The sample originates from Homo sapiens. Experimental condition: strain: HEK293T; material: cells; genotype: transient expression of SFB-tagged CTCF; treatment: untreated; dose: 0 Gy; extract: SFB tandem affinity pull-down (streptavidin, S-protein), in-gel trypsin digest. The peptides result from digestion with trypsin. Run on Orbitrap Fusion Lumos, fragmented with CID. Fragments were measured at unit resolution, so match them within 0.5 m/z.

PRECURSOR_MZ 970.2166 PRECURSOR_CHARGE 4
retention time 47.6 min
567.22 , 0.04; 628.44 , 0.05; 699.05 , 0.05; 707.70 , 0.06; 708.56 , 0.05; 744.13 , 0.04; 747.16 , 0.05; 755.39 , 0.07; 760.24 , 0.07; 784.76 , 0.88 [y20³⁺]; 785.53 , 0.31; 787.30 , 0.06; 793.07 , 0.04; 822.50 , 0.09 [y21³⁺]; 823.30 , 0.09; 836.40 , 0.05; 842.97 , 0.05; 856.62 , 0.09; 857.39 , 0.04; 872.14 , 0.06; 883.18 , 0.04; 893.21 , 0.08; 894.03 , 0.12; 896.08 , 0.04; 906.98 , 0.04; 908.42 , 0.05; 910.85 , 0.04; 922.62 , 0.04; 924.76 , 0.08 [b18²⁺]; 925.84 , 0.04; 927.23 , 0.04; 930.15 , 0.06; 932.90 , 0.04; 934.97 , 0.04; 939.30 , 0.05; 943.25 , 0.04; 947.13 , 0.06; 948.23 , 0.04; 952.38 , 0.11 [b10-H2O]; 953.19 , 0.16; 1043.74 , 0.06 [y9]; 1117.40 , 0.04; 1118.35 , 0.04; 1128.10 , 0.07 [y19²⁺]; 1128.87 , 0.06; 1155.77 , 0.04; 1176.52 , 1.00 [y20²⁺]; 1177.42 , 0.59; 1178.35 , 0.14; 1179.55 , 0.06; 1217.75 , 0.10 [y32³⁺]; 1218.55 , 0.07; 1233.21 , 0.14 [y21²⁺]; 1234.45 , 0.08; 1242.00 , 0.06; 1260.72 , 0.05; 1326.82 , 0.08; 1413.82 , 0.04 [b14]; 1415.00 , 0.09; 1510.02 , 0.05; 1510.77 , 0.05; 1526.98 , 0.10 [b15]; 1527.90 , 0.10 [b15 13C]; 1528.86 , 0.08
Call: VGANGEVETLEQGELPPQEDPSWQ[Deamidated]KDPDYQPPAKK
P(correct): 35%
Other possibilities: VGANGEVETLEQGELPPQ[Deamidated]EDPSWQKDPDYQPPAKK (20%); VGANGEVETLEQGELPPQEDPSWQKDPDYQ[Deamidated]PPAKK (20%); other (25%)
These differ only in where the modification sits.
Observed mass: 3876.837 Da